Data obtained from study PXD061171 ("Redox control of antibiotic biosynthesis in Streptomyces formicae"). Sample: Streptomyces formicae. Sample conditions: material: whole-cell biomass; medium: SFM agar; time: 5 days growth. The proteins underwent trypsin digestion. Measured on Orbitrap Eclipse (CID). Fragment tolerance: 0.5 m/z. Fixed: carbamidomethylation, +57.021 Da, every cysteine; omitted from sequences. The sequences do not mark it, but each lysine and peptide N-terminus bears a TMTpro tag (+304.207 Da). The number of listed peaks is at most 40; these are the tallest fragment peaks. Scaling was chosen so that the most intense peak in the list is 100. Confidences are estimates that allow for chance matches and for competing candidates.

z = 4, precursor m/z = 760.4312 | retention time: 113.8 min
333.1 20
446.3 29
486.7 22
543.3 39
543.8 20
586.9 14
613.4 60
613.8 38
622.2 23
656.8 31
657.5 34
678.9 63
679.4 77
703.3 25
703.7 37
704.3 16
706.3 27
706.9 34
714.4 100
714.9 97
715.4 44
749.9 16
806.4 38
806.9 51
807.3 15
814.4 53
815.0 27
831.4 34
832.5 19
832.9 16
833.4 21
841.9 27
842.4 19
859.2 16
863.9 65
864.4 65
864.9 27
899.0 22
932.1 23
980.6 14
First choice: TPVALDAISAIAAEVPDAVVGAGTVISAR
Match confidence: fairly high, 90%
Mods: only the fixed ones | Chemical formula: C128[13C]7H229N33[15N]2O43 | Monoisotopic mass: 3037.6984 Da | Error: -0.9 ppm | Intensity explained: 30% | Bond coverage: 9 of 28 | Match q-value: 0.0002 | From protein: 2-dehydro-3-deoxy-phosphogluconate aldolase (KY5_2357, A0A291Q7A1) | Measured neutral mass: 3037.696 Da | Order not fixed by the main ion series: T1-A10, A13-E14, P16-V20, G21-A22, G23-V25, S27-R29
Labelled peaks:
| m/z | ion |
|---|---|
| 333.1 | y3 |
| 446.3 | y4 |
| 656.8 | y14++ |
| 703.3 | y7 |
| 706.9 | y15++ |
| 806.9 | y17++ |
| 814.4 | b14++ |
| 831.4 | y9 |
| 832.5 | y9 iso1 |
| 832.9 | y18-H2O++ |
| 841.9 | y18++ |
| 863.9 | b15++ |
| 899.0 | y19++ |